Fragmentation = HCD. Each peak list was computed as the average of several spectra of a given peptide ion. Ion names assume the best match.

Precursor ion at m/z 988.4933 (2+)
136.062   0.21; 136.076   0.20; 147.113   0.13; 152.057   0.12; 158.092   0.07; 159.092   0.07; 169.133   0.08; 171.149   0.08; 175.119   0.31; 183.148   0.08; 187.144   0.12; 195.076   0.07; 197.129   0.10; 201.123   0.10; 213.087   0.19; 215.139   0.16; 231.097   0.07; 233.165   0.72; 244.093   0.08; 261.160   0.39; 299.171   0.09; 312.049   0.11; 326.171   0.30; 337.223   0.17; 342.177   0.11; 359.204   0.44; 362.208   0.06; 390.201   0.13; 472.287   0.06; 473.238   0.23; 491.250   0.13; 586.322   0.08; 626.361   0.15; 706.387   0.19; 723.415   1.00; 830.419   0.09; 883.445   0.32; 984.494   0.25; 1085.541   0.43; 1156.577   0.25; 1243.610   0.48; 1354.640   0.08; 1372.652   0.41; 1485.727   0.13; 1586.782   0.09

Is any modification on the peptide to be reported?
Yes. Reportable: carbamidomethylation on C11.

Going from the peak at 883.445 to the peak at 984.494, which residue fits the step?
The peaks are 101.049 apart, matching threonine (T) with residue mass 101.048.

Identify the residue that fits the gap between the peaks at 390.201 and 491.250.
A gap of 101.049 fits threonine (T), residue mass 101.048.

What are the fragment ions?
158.092 y1-NH3+, 175.119 y1+, 187.144 internal-TL-CO, 197.129 internal-TL-H2O, 213.087 internal-ET-H2O, 215.139 internal-TL, 231.097 internal-ET, 233.165 a2+, 261.160 b2+, 342.177 y3-NH3+, 359.204 y3+, 362.208 a3+, 390.201 b3+, 472.287 y4+, 473.238 b4-H2O+, 491.250 b4+, 586.322 b5-H2O+, 626.361 y6+, 706.387 y7-NH3+, 723.415 y7+, 883.445 y8+, 984.494 y9+, 1085.541 y10+, 1156.577 y11+, 1243.610 y12+, 1354.640 y13-H2O+, 1372.652 y13+, 1485.727 y14+, 1586.782 y15+

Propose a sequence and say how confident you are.
FIETLESATTC(+57.02)PPGLPSR - confident

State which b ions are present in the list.
b2, b3 and b4.

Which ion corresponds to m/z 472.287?
The m/z 472.287 peak is y4+, meaning the last 4 residues (LPSR), charge 1+.

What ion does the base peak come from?
The ion y7+ accounts for m/z 723.415: the last 7 residues (PPGLPSR), charge 1+.